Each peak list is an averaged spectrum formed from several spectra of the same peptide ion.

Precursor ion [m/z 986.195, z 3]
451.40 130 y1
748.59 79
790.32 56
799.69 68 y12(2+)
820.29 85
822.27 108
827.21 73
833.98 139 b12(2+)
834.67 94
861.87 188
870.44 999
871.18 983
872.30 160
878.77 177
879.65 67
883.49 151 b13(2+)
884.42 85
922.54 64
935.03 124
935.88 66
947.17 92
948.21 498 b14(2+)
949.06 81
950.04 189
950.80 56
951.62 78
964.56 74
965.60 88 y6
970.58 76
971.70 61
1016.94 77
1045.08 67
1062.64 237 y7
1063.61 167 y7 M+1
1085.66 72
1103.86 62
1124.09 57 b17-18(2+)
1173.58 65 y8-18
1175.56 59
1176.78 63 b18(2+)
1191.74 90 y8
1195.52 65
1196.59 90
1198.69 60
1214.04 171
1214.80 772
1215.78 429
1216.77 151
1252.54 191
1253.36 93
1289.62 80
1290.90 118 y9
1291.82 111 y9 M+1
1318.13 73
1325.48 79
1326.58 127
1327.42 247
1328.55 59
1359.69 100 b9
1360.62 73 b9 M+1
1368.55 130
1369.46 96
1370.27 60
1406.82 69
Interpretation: (+304.21)-AYTSYLQLDLGHVEPC(+57.02)ISGPK(+304.21)
Assignment confidence: probable
Chemical formula: C119[13C]14H210N32[15N]2O39S
Explained intensity: 22%
Bond coverage: 7 of 20
Protein match: Aconitate hydratase 2, mitochondrial (ACO2, Q94A28)
Residues: 455-475
Organism: Arabidopsis thaliana
Order not shown by the fragments: A1-D9, L10-H12, C16-S18, G19-P20

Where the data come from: Sample from Arabidopsis thaliana. The fragmentation method was CID. Fragments were measured at unit resolution, so match them within 0.5 m/z.